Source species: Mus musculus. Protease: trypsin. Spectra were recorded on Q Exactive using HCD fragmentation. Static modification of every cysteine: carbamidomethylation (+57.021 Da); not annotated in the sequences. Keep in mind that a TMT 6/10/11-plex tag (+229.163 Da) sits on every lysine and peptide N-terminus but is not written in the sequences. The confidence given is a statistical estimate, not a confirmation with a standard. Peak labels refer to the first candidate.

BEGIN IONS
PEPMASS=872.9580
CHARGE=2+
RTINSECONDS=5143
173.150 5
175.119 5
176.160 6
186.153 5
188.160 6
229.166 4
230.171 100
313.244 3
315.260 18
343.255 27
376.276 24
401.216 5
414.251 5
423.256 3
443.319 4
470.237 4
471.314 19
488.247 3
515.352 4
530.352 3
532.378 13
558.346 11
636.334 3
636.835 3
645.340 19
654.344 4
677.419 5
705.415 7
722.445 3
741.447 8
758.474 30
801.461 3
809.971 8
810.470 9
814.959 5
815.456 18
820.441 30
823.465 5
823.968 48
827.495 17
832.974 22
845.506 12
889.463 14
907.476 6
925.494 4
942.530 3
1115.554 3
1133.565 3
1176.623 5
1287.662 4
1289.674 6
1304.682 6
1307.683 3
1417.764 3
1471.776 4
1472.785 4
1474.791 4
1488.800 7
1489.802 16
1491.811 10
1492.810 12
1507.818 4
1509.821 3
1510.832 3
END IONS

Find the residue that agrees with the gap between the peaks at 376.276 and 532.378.
Gap 156.102: arginine (R), residue mass 156.101.

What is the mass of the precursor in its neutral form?
1743.901 Da, found by subtracting 1.00728 from the m/z and multiplying the difference by 2.

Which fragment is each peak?
ion	m/z
y1	376.276
y2	532.378
y4	758.474
b1	343.255
b2	471.314
b3	558.346
b4	705.415
b5	820.441
y2-NH3	515.352
y4-NH3	741.447
y5-H3PO4	827.495
y5-H3PO4^2	414.251
y6-H3PO4	942.530
y8-H3PO4	1176.623
y9-H3PO4	1304.682
b6-H3PO4	889.463
b8-H3PO4	1115.554
b9-H3PO4^2	636.334
a1	315.260
a2	443.319
a3	530.352
a4	677.419
parent-H3PO4^2	823.968
cleaved tag	230.171
b9-H3PO4^2+i	636.835

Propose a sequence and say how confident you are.
LQSFDS(ph)PERK (99%)